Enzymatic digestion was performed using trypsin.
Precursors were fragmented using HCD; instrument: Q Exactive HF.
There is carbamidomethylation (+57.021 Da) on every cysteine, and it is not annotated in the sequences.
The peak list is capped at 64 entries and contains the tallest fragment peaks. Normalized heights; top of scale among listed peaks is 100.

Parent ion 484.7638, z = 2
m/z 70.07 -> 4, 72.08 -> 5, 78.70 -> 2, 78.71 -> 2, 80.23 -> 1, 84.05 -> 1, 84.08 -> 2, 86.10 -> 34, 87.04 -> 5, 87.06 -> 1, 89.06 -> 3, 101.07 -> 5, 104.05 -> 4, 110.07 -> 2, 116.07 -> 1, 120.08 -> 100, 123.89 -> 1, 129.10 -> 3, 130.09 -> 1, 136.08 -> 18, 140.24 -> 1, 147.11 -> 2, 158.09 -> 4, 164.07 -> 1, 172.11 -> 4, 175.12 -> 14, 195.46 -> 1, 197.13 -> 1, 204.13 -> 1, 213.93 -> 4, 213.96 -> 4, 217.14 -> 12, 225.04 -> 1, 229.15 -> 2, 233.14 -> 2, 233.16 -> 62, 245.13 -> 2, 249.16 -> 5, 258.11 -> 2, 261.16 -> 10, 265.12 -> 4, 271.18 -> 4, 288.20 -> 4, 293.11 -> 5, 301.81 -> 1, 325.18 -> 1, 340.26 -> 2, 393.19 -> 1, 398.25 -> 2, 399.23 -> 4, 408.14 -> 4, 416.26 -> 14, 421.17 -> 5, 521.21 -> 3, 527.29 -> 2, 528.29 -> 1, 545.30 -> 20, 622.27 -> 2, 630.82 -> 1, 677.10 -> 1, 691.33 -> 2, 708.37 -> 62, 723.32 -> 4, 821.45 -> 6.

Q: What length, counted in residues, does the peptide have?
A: It contains 7 residues.

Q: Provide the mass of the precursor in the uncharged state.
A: 967.513 Da, where the mass equals 2 times (m/z − 1.00728).

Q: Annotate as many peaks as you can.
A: 175.12 -> y(1), 288.20 -> y(2), 416.26 -> y(3), 545.30 -> y(4), 708.37 -> y(5), 821.45 -> y(6), 261.16 -> b(2), 158.09 -> y(1)-NH3, 271.18 -> y(2)-NH3, 398.25 -> y(3)-H2O, 399.23 -> y(3)-NH3, 527.29 -> y(4)-H2O, 233.16 -> a(2), 258.11 -> internal EQ, 265.12 -> internal YE-CO, 293.11 -> internal YE, 421.17 -> internal YEQ, 84.05 -> imm E-H2O, 86.10 -> imm L/I, 101.07 -> imm Q, 120.08 -> imm F, 136.08 -> imm Y

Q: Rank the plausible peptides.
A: FLYEQIR 99%

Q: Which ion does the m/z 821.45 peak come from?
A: That's y(6) at m/z 821.45, in other words the last 6 residues (LYEQIR), charge 1+.

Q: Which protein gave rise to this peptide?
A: Phospholipid-transporting ATPase IB (ATP8A2, C7EXK4, Bos taurus), residues 47 to 53 (shared; other genes: 1).

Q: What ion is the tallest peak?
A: For m/z 120.08, the assignment is imm F: the immonium ion of phenylalanine.